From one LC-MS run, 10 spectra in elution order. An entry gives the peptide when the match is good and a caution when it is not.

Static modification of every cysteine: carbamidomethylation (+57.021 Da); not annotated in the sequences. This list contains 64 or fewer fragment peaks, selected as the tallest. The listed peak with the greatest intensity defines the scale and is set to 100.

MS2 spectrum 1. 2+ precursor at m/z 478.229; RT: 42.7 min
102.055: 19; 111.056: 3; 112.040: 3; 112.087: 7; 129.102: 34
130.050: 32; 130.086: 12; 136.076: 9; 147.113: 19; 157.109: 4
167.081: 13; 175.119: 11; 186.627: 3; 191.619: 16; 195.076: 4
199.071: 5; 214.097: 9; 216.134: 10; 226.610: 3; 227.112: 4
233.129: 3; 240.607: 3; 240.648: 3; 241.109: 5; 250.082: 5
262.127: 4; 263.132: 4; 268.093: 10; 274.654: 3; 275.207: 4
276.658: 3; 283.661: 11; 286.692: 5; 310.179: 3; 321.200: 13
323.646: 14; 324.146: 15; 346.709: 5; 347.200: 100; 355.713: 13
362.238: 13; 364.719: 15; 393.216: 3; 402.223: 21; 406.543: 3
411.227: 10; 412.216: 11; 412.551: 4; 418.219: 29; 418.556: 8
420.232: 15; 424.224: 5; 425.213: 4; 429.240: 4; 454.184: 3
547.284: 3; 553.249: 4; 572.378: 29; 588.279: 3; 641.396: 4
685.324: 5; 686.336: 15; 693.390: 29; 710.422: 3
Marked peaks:
147.113: y1 +K
275.207: y2 +K
362.238: y3 +S
572.378: y5 +PL
286.692: y5 2+
130.050: b1 +[Acetyl]-S
129.102: y1-H2O
130.086: y1-NH3
641.396: y6-H3PO4
321.200: y6-H3PO4 2+
364.719: y7-H3PO4 2+
199.071: b2-H2O
102.055: a1
429.240: parent-H3PO4 2+
Proposed sequence: [Acetyl]-SSS[Phospho]PLSKK (90%)
PTMs: acetylation on the N-terminus and phosphorylation on S3 | Monoisotopic mass: 954.4423 Da | Protein match: Ubiquitin-like modifier-activating enzyme 1 (UBA1, P22314) | Organism: Homo sapiens

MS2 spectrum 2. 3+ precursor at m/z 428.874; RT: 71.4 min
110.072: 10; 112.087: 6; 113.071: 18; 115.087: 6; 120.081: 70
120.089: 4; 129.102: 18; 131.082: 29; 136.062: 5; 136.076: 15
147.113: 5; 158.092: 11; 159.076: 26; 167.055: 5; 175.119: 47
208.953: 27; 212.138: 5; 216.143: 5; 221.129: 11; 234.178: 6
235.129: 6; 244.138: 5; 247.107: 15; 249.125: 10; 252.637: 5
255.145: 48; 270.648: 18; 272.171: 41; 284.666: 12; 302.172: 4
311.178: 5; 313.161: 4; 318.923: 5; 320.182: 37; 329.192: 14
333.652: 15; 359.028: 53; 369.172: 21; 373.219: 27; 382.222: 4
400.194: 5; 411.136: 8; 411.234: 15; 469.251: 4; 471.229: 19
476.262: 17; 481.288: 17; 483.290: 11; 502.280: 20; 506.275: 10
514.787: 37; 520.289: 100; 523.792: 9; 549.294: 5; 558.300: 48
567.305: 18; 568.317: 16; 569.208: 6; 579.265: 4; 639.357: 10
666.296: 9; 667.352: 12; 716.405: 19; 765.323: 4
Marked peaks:
175.119: y1 +R
272.171: y2 +P
373.219: y3 +T
520.289: y4 +F
716.405: y6 +PV
159.076: b2 +AS
569.208: b5 +SRS[Phospho]
765.323: b7 +PV
158.092: y1-NH3
255.145: y2-NH3
502.280: y4-H2O
514.787: y9-H3PO4 2+
558.300: y10-H3PO4 2+
471.229: b5-H3PO4
667.352: b7-H3PO4
131.082: a2
221.129: int FT-CO
244.138: int SR
249.125: int FT
411.136: int SRS[Phospho]
112.087: imm. R-NH3
120.081: imm. F
Proposed sequence: ASSRS[Phospho]PVFTPR (70%); alternatively ASS[Phospho]RSPVFTPR (30%)
These differ only in where the modification sits.
Protein match: Isoform 3 of Guanine nucleotide exchange factor VAV2 (VAV2, P52735-3) | Organism: Homo sapiens

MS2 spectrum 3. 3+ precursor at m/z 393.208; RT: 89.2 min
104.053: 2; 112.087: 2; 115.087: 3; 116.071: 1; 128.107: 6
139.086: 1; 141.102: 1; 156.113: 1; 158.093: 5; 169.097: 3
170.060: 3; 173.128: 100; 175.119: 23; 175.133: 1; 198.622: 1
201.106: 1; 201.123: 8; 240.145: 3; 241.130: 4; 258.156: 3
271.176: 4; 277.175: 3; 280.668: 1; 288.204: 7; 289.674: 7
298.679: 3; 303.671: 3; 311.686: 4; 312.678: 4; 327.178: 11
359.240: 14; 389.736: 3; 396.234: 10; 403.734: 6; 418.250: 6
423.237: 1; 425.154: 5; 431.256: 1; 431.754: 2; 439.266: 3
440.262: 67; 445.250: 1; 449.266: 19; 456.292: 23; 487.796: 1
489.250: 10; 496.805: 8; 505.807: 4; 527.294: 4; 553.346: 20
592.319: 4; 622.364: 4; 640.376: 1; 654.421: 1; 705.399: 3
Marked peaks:
175.119: y1 +R
288.204: y2 +I
359.240: y3 +A
456.292: y4 +P
553.346: y5 +P
277.175: y5 2+
489.250: y8 2+ +TRS[Phospho]
201.123: b2 +SL
158.093: y1-NH3
271.176: y2-NH3
439.266: y4-NH3
622.364: y6-H3PO4
311.686: y6-H3PO4 2+
389.736: y7-H3PO4 2+
496.805: y9-H3PO4 2+
440.262: b4-H2O
527.294: b5-H3PO4
312.678: b6-H3PO4 2+
173.128: a2
141.102: int PA-CO
169.097: int PA
240.145: int TR-H2O
258.156: int TR
425.154: int TRS[Phospho]
112.087: imm. R-NH3
Proposed sequence: SLTRS[Phospho]PPAIR (99%)
PTMs: phosphorylation on S5 | Monoisotopic mass: 1176.6016 Da | Protein match: Serine/arginine repetitive matrix protein 2 (SRRM2, Q9UQ35) | Organism: Homo sapiens

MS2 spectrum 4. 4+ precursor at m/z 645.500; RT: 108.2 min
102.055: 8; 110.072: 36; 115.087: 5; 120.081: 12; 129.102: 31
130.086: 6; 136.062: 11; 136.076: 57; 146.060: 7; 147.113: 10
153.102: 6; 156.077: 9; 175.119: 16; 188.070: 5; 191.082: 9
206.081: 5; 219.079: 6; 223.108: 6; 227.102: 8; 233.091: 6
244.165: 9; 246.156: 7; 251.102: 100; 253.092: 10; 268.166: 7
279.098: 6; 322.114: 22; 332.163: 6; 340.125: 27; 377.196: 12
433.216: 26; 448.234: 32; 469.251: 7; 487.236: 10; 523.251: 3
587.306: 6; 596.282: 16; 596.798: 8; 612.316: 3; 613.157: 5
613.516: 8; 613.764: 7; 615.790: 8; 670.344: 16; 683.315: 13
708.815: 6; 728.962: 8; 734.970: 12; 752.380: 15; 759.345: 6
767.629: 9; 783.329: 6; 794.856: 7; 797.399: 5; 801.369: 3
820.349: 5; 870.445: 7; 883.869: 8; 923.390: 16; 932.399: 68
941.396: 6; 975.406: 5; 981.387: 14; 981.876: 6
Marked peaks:
175.119: y1 +R
433.216: y4 +GNS
596.282: y5 +Y
683.315: y6 +S
975.406: y8 +YE
981.387: y17 2+
767.629: y20 3+ +SDH
279.098: b2 +DY
783.329: y13-H3PO4 2+
883.869: y16-H3PO4 2+
932.399: y17-H3PO4 2+
251.102: a2
253.092: int DH
322.114: int SDH-H2O
340.125: int SDH
102.055: imm. E
110.072: imm. H
136.076: imm. Y
Proposed sequence: DYSDHPSGGSYRDS[Phospho]YESYGNSR (40%); alternatively DYSDHPSGGS[Phospho]YRDSYESYGNSR (30%); alternatively DYSDHPS[Phospho]GGSYRDSYESYGNSR (15%)
These differ only in where the modification sits.

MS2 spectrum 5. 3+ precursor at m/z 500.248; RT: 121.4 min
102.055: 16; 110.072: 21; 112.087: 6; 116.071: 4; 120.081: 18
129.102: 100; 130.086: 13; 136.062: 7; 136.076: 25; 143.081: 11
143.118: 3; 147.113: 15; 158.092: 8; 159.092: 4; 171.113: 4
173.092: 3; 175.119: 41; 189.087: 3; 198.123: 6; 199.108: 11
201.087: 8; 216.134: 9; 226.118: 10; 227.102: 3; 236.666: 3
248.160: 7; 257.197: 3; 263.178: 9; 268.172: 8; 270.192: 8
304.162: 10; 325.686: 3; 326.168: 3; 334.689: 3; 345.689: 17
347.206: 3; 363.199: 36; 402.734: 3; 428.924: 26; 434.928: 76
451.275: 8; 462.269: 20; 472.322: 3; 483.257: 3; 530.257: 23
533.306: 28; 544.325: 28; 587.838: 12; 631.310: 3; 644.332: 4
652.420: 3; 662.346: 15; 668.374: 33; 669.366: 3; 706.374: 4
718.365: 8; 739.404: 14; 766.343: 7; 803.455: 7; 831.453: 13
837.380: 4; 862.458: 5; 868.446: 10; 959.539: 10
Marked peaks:
175.119: y1 +R
363.199: y3 +ST
462.269: y4 +V
533.306: y5 +A
662.346: y6 +E
270.192: b2 +RL
326.168: b5 2+ +LS[Phospho]T
766.343: b6 +D
837.380: b7 +A
158.092: y1-NH3
644.332: y6-H2O
668.374: b6-H3PO4
334.689: b6-H3PO4 2+
739.404: b7-H3PO4
868.446: b8-H3PO4
102.055: imm. E
112.087: imm. R-NH3
Proposed sequence: RLLS[Phospho]TDAEAVSTR (65%); alternatively RLLST[Phospho]DAEAVSTR (35%)
These differ only in where the modification sits.
Protein match: Transcription initiation factor TFIID subunit 7 (TAF7, Q15545) | Organism: Homo sapiens

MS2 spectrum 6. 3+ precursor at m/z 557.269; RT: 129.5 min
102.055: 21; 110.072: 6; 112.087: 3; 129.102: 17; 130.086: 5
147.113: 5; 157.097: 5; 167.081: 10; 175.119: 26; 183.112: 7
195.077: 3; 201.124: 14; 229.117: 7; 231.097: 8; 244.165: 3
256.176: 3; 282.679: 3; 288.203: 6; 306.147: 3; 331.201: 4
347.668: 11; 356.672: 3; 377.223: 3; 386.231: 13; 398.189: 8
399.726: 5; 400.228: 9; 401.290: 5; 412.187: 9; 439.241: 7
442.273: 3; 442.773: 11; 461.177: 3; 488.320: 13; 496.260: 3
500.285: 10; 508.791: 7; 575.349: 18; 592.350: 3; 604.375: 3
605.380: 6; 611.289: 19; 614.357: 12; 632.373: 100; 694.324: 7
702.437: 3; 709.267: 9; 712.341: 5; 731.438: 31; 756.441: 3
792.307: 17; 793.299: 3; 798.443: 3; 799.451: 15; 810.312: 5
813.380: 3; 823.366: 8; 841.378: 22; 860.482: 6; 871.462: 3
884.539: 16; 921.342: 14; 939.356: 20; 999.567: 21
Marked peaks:
175.119: y1 +R
288.203: y2 +L
401.290: y3 +L
488.320: y4 +S
575.349: y5 +S
632.373: y6 +G
731.438: y7 +V
860.482: y8 +E
256.176: b2 +RV
709.267: b6
810.312: b7 +T
939.356: b8 +E
614.357: y6-H2O
439.241: b4-H3PO4
496.260: b5-H3PO4
611.289: b6-H3PO4
306.147: b6-H3PO4 2+
712.341: b7-H3PO4
792.307: b7-H2O
356.672: b7-H3PO4 2+
841.378: b8-H3PO4
921.342: b8-H2O
461.177: b8-H2O 2+
129.102: int VG-CO
157.097: int VG
183.112: int SL-H2O
201.124: int SL
229.117: int EV
231.097: int TE
102.055: imm. E
112.087: imm. R-NH3
Proposed sequence: RVNS[Phospho]GDTEVGSSLLR (99%)
PTMs: phosphorylation on S4 | Monoisotopic mass: 1668.7832 Da | Protein match: E3 ubiquitin-protein ligase MYCBP2 (MYCBP2, O75592) | Organism: Homo sapiens

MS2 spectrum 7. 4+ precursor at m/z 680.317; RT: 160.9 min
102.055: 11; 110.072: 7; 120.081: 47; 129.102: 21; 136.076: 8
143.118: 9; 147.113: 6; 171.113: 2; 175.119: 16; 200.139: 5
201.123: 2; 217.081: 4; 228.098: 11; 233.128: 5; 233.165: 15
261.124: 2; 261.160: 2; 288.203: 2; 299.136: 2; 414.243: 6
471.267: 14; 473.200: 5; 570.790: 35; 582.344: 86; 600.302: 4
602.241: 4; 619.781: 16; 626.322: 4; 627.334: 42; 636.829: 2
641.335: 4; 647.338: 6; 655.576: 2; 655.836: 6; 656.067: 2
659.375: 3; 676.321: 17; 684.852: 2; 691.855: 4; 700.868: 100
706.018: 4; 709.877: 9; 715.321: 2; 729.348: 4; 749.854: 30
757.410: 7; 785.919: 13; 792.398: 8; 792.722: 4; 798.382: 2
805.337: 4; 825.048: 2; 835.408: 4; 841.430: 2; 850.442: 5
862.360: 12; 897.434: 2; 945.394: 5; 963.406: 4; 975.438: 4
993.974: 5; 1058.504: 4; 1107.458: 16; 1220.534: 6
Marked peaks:
175.119: y1 +R
414.243: y4 +PAA
471.267: y5 +G
600.302: y6 +E
729.348: y7 +E
619.781: y11 2+
676.321: y12 2+ +I
749.854: y13 2+ +F
1107.458: b11
1220.534: b12 +I
825.048: b23 3+
798.382: y8-H3PO4
897.434: y9-H3PO4
570.790: y11-H3PO4 2+
627.334: y12-H3PO4 2+
700.868: y13-H3PO4 2+
757.410: y14-H3PO4 2+
785.919: y15-H3PO4 2+
850.442: y16-H3PO4 2+
993.974: y19-H3PO4 2+
228.098: b3-H2O
143.118: int GI-CO
171.113: int GI
201.123: int IS
233.128: int PY-CO
233.165: int IF-CO
261.124: int PY
261.160: int IF
102.055: imm. E
120.081: imm. F
136.076: imm. Y
Proposed sequence: GSTPYKGDDEGIFISRVS[Phospho]EEGPAAR (90%); alternatively GSTPYKGDDEGIFIS[Phospho]RVSEEGPAAR (10%)
These differ only in where the modification sits.
PTMs: phosphorylation on S18 | Monoisotopic mass: 2717.2334 Da | Protein match: Protein scribble homolog (SCRIB, Q14160) | Organism: Homo sapiens

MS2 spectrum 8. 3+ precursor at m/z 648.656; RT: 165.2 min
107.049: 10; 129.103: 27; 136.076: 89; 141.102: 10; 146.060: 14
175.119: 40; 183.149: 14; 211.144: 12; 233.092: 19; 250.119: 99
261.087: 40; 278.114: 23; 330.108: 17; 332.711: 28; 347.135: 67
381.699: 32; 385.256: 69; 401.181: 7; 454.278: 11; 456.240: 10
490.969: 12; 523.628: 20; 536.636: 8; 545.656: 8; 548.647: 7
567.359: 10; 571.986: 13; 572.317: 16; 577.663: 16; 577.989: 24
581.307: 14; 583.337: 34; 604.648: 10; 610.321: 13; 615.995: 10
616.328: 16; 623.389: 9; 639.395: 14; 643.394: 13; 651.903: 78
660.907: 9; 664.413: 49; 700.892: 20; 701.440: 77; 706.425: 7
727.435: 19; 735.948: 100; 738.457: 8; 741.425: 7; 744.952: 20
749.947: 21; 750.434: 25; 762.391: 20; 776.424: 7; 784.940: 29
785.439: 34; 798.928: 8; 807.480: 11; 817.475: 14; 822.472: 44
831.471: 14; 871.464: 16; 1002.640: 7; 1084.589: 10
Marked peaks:
175.119: y1 +R
385.256: y3 +PL
762.391: y6 +PLS[Phospho]
381.699: y6 2+
700.892: y12 2+
750.434: y13 2+ +V
278.114: b2 +NY
454.278: y4-H3PO4
567.359: y5-H3PO4
664.413: y6-H3PO4
332.711: y6-H3PO4 2+
1002.640: y9-H3PO4
623.389: y11-H3PO4 2+
651.903: y12-H3PO4 2+
701.440: y13-H3PO4 2+
741.425: y13-H2O 2+
784.940: y14-H3PO4 2+
261.087: b2-NH3
347.135: b3-H3PO4
1084.589: b10-H3PO4
250.119: a2
615.995: parent-H3PO4 3+
183.149: int PL-CO
211.144: int PL
136.076: imm. Y
616.328: parent-H3PO4 3+ isotope
785.439: y14-H3PO4 2+ isotope
Proposed sequence: NYS[Phospho]VGSRPLKPLS[Phospho]PLR (99%)
PTMs: phosphorylation on S3 and phosphorylation on S13 | Monoisotopic mass: 1942.9431 Da | Protein match: 6-phosphofructo-2-kinase/fructose-2,6-bisphosphatase 2 (PFKFB2, O60825) | Organism: Homo sapiens

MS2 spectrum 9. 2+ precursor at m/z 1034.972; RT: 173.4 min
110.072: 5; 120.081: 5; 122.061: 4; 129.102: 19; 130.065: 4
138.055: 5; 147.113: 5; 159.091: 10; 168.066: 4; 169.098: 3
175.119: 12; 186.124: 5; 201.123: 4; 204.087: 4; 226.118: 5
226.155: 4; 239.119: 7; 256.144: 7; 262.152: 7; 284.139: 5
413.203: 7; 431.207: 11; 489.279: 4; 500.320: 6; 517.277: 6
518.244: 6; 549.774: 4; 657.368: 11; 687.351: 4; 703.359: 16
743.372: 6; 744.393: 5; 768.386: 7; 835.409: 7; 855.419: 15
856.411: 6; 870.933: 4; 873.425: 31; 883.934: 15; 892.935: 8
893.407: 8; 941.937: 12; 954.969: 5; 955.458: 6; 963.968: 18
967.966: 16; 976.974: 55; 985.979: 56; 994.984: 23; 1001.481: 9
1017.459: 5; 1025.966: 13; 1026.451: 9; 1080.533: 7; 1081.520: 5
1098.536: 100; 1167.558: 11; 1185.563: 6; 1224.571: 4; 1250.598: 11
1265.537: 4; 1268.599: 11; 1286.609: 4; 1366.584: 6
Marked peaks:
175.119: y1 +R
262.152: y2 +S
489.279: y4 +NL
657.368: y6 +PA
744.393: y7 +S
1001.481: y9 +PC
1098.536: y10 +P
549.774: y10 2+
1265.537: y11 +S[Phospho]
1366.584: y12 +T
893.407: y16 2+
941.937: y17 2+ +P
284.139: b2 +WP
431.207: b3 +F
518.244: b4 +S
703.359: b6 +GK
1080.533: y10-H2O
1081.520: y10-NH3
1167.558: y11-H3PO4
1268.599: y12-H3PO4
892.935: y17-H3PO4 2+
413.203: b3-H2O
873.425: b8-H3PO4
855.419: b16-H3PO4 2+
256.144: a2
985.979: parent-H3PO4 2+
1025.966: parent-H2O 2+
1026.451: parent-NH3 2+
169.098: int PA
186.124: int GK
201.123: int LS
517.277: int PFSGK
120.081: imm. F
159.091: imm. W
Proposed sequence: WPFSGKTS[Phospho]PPCSPANLSR (98%)
PTMs: phosphorylation on S8 | Monoisotopic mass: 2067.9238 Da | Protein match: Choline-phosphate cytidylyltransferase A (PCYT1A, P49585) | Organism: Homo sapiens

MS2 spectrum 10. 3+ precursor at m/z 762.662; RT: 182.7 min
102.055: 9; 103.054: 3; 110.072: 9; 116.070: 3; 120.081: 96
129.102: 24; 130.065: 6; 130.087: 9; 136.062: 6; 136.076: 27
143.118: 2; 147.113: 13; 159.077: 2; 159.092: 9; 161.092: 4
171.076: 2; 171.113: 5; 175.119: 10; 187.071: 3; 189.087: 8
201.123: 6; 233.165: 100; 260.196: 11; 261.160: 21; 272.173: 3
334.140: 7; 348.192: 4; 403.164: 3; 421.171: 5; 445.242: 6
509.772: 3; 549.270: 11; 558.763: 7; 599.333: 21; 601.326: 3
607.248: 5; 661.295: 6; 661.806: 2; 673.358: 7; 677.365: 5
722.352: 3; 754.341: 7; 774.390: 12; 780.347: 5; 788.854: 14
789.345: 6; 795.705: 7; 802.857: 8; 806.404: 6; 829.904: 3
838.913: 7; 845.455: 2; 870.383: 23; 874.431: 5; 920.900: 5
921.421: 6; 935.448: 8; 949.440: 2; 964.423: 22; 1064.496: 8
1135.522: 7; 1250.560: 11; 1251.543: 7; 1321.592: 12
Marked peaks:
147.113: y1 +K
260.196: y2 +L
549.270: y4 +CE
677.365: y5 +K
806.404: y6 +E
935.448: y7 +E
1064.496: y8 +E
1135.522: y9 +A
1250.560: y10 +D
1321.592: y11 +A
661.295: y11 2+
754.341: y12 2+ +W
261.160: b2 +FI
348.192: b3 +S
129.102: y1-H2O
130.087: y1-NH3
788.854: y13-H3PO4 2+
870.383: y14-H3PO4 2+
920.900: y15-H3PO4 2+
964.423: y16-H3PO4 2+
233.165: a2
159.077: int AD-CO
161.092: int ST-CO
171.076: int ST-H2O
187.071: int AD
189.087: int ST
201.123: int IS
403.164: int CEL
102.055: imm. E
120.081: imm. F
136.076: imm. Y
159.092: imm. W
Proposed sequence: FISTYS[Phospho]WADAEEEKCELK (98%)
PTMs: phosphorylation on S6 | Monoisotopic mass: 2284.9599 Da | Protein match: Inositol 1,4,5-triphosphate receptor associated 2 (IRAG2, Q12912) | Organism: Homo sapiens

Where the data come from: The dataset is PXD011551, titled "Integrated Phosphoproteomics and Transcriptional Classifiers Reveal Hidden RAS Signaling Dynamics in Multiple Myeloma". Sample source (organism): Homo sapiens. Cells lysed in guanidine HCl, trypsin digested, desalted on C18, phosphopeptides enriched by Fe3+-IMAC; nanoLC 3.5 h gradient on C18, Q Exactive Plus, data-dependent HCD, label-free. Sample details: health: multiple myeloma; strain: AMO-1; extract: phosphopeptide enrichment (Fe3+-IMAC). enzyme=trypsin. Data were collected with HCD fragmentation on Q Exactive Plus.